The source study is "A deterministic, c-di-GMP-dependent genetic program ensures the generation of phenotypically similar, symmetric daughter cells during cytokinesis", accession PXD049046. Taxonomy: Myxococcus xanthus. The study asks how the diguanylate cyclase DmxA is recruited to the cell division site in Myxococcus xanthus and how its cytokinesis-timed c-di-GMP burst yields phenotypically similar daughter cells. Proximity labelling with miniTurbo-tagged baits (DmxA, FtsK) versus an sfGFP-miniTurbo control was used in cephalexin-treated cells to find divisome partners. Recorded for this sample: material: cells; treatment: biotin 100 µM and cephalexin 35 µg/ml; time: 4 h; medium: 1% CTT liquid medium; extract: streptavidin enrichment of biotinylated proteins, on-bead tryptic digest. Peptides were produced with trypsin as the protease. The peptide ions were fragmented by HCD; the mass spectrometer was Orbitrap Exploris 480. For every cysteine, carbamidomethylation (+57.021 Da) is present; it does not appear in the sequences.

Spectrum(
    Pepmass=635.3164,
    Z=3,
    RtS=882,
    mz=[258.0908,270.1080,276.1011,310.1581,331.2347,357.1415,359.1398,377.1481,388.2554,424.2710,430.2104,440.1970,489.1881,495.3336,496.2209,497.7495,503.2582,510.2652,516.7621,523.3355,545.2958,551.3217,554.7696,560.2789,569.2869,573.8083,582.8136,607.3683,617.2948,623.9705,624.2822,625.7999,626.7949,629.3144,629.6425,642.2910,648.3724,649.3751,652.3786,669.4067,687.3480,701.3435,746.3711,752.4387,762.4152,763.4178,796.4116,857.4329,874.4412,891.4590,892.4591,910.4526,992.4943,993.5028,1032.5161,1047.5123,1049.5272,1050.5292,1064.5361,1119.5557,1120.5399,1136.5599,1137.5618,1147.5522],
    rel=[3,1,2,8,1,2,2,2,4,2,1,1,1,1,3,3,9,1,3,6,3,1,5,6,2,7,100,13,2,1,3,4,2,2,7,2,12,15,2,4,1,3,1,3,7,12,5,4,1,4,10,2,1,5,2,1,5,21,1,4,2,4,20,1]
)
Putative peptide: WARPVADNHK(+226.08)GAAER
Certainty: about even, 40%
Other possibilities: another sequence or form (about even, 60%)
Fragment matches: 497.7495 y7^2 | 503.2582 y5 | 554.7696 y8^2 | 629.3144 p-18^3 | 629.6425 p-17^3 | 701.3435 b10^2 | 796.4116 b7 | 857.4329 y6 | 910.4526 b8 | 1047.5123 b9